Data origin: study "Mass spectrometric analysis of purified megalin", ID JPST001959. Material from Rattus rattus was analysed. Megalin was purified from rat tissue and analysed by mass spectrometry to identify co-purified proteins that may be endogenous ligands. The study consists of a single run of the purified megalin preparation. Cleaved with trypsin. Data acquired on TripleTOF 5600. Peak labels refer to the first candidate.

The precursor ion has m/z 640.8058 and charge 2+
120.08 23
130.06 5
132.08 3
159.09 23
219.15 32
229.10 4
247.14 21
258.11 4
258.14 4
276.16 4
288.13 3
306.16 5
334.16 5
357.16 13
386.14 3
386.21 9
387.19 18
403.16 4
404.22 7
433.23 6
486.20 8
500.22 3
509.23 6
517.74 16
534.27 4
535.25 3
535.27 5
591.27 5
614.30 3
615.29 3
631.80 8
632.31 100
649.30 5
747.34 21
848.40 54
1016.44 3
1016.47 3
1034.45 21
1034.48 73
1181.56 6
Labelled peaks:
Imm-F	120.08
Imm-W	159.09
a2	219.15
b2	247.14
internal QE	258.11
y2-H2O	258.14
y2	276.16
internal WT	288.13
internal FW-CO	306.16
internal FW	334.16
internal PMQ	357.16
y3-H2O	386.21
y3-NH3	387.19
internal WTD	403.16
y3	404.22
b3	433.23
internal PMQE	486.20
y8-NH3^2	509.23
y8^2	517.74
b4	534.27
y4	535.27
y9^2	591.27
y5-H2O	614.30
y5-NH3	615.29
precursor-H2O^2	631.80
y5	632.31
b5	649.30
y6	747.34
y7	848.40
y8-H2O	1016.44
y8	1034.45
y9	1181.56
Likeliest peptide: VFWTDPMQEK
Match probability: 99%
Mods: none
Calculated mass: 1279.5907 Da
Explained intensity: 82%
Backbone bonds with an ion: 8 of 9
Observed mass: 1279.597 Da
Order taken from the database: E9-K10